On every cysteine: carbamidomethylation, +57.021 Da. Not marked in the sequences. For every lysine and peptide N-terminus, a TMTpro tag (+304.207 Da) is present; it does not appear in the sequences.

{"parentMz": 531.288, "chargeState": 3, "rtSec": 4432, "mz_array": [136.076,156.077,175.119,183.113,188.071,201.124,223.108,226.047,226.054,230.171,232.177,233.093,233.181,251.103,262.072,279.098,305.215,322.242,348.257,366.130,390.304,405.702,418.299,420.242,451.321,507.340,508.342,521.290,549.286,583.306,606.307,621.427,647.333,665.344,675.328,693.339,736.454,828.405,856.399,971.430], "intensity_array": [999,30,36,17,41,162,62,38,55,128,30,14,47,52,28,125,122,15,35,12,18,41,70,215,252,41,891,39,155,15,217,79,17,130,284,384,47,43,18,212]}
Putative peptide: DEGSYDLGK
Assignment confidence: confident, 99%
Alternatives: nothing close
Calculated monoisotopic mass: 1590.8386 Da | Explained intensity: 83% | Bond coverage: 8 of 8 | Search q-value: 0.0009 | Species: Rattus norvegicus | Measured neutral mass: 1590.842 Da | Order not shown by the fragments: none
What each peak is: 136.076 = immonium Y; 223.108 = SY-CO internal; 233.093 = SY-H2O internal; 251.103 = SY internal; 279.098 = YD internal; 305.215 = intact tag; 366.130 = SYD internal; 420.242 = b1; 451.321 = y1; 508.342 = y2; 521.290 = a2; 549.286 = b2; 606.307 = b3; 621.427 = y3; 665.344 = a4; 675.328 = b4-H2O; 693.339 = b4; 736.454 = y4; 828.405 = a5; 856.399 = b5; 971.430 = b6

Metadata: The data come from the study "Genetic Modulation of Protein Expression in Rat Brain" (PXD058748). Sampled organism(s): Rattus norvegicus. Sample details: material: whole brain. Protein digestion was performed with trypsin. Acquisition: HCD on Orbitrap Fusion.